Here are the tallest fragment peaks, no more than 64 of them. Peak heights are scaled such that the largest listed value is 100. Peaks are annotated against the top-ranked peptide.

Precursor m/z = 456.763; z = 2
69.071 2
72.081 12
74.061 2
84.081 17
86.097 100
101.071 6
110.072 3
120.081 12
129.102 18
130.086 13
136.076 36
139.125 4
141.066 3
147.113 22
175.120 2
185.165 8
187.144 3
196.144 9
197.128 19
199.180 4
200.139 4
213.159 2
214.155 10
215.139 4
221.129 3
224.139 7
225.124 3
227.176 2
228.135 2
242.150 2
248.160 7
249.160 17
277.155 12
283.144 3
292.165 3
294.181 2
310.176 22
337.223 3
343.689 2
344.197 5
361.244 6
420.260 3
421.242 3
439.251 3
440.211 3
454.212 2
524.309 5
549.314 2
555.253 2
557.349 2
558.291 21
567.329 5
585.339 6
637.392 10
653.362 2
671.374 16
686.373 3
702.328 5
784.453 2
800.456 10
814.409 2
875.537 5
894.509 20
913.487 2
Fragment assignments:
Imm-T: 74.061
Imm-K-17: 84.081
Imm-L/I: 86.097
a1: 101.071
Imm-F: 120.081
y1-18: 129.102
y1-17: 130.086
Imm-Y: 136.076
y1: 147.113
int LT-28: 187.144
int LT-18: 197.128
int LL-28: 199.180
a2: 214.155
int LT: 215.139
b2-18: 224.139
b2-17: 225.124
int LL: 227.176
b2: 242.150
y2-18: 292.165
y2: 310.176
b3-18: 337.223
b4-17: 439.251
y4: 558.291
b5-18: 585.339
y5-18: 653.362
y5: 671.374
y6: 784.453
Interpretation: QLLTFYK, probability 0.99
Modified residues: none
Elemental formula: C45H69N9O11
Matched intensity: 65%
Bonds covered: 5 of 6
Protein: Nischarin (Nisch, Q4G017)
Organism: Rattus norvegicus
Observed mass: 911.511 Da
Probably co-isolated: IYLYLTK, charge 2, m/z 457.27; its peaks: y2 248.160, b2 277.155, y3 361.244, y4 524.309, y5 637.392, y6 800.456

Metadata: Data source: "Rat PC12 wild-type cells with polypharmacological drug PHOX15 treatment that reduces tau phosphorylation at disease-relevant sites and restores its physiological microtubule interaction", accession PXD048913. Source species: Rattus norvegicus. Peptides were generated by digestion with trypsin. Spectrometer: Q Exactive.